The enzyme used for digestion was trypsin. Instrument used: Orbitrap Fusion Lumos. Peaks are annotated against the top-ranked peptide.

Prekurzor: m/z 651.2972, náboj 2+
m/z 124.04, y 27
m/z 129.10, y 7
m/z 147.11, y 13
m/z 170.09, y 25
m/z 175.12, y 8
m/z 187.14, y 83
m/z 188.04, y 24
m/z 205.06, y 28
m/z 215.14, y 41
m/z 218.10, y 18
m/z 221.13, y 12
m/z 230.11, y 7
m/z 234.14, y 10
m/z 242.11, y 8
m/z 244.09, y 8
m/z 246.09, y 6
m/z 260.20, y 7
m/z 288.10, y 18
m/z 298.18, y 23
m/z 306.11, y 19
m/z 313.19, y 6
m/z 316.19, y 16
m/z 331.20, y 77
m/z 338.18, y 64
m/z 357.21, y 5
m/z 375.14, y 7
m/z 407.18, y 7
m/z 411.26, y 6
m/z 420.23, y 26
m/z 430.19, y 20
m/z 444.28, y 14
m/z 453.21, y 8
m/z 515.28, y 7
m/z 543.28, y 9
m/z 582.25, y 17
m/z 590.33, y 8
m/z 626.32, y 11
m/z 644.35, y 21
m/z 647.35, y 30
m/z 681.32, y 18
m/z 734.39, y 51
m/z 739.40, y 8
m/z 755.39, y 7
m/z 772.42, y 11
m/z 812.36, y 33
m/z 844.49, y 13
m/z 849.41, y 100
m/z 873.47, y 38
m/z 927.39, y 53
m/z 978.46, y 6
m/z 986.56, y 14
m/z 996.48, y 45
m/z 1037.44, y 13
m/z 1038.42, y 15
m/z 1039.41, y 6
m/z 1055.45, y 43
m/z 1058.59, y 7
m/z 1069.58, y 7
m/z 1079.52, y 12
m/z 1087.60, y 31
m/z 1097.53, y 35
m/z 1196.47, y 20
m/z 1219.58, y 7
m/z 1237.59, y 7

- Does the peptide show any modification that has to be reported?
  Yes. Modification(s): oxidation on M2, deamidation on N5 and carbamidomethylation on C10.

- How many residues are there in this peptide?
  It contains 12 residues.

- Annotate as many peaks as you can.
  147.11 y1, 260.20 y2, 420.23 y3, 590.33 y5, 647.35 y6, 734.39 y7, 849.41 y8, 996.48 y9, 1097.53 y10, 205.06 b2, 306.11 b3, 129.10 y1-H2O, 978.46 y9-H2O, 1079.52 y10-H2O, 242.11 b3-CH4SO, 288.10 b3-H2O

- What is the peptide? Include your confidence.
  GM[Oxidation]TFN[Deamidated]SGGLC[Carbamidomethyl]IK
Assignment confidence: very high, 99%

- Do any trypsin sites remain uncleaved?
  None were missed.

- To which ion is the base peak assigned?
  m/z 849.41 is assigned as y8, that is, the last 8 residues (NSGGLCIK), charge 1+.

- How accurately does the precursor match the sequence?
  +0.5 ppm, based on a calculated m/z of 651.2969.

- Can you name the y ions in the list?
  y1, y2, y3, y5, y6, y7, y8, y9 and y10.